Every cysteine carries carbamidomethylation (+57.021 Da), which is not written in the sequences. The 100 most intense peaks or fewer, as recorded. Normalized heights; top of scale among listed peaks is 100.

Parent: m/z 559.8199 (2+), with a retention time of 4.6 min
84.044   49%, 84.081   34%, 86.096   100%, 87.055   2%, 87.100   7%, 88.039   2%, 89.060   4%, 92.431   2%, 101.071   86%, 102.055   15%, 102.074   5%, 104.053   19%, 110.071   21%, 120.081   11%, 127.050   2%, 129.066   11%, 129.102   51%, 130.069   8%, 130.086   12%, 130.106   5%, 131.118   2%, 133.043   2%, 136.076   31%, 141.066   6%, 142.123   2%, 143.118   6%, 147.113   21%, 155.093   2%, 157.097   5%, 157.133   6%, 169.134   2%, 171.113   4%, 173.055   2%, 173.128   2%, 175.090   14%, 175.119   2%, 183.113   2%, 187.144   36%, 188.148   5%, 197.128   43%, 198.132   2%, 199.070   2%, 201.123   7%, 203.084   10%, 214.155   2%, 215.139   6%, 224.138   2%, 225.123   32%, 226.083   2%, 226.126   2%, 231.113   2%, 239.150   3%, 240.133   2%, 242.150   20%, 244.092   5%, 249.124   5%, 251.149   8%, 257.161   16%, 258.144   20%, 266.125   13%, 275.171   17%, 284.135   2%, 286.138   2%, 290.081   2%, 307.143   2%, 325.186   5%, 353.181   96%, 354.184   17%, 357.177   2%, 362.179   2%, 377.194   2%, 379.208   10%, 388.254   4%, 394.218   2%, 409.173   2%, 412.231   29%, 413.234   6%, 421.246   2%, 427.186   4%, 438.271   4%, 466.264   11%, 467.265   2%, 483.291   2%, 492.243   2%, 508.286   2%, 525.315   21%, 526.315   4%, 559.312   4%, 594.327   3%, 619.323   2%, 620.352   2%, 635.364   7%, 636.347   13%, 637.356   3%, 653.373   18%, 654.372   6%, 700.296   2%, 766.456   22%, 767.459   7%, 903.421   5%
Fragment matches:
147.11 y1
275.17 y2
412.23 y3
525.32 y4
653.37 y5
766.46 y6
225.12 b2
353.18 b3
466.26 b4
594.33 b5
129.10 y1-H2O
130.09 y1-NH3
257.16 y2-H2O
258.14 y2-NH3
394.22 y3-H2O
508.29 y4-NH3
636.35 y5-NH3
84.04 a1
197.13 a2
325.19 a3
438.27 a4
214.16 internal LQ-CO
242.15 internal LQ
251.15 internal IH
266.13 internal HQ
379.21 internal QIH
483.29 internal LQLQ
84.08 imm. K-NH3
86.10 imm. L/I
101.07 imm. Q
110.07 imm. H
87.10 imm. L/I isotope
102.07 imm. Q isotope
130.11 y1-H2O isotope
198.13 a2 isotope
226.13 b2 isotope
354.18 b3 isotope
413.23 y3 isotope
467.27 b4 isotope
526.32 y4 isotope
654.37 y5 isotope
767.46 y6 isotope
Peptide: (pyro)-QLQLQIHQK (confidence 0.99)
Modified residues: cyclisation to pyroglutamate on the N-terminus
Theoretical neutral mass: 1117.6244 Da
Matched intensity: 74%
Bond coverage: 7 of 8

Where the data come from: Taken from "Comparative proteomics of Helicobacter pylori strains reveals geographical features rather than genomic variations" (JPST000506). Conditions of this sample: organism: Helicobacter pylori. The digestion used trypsin.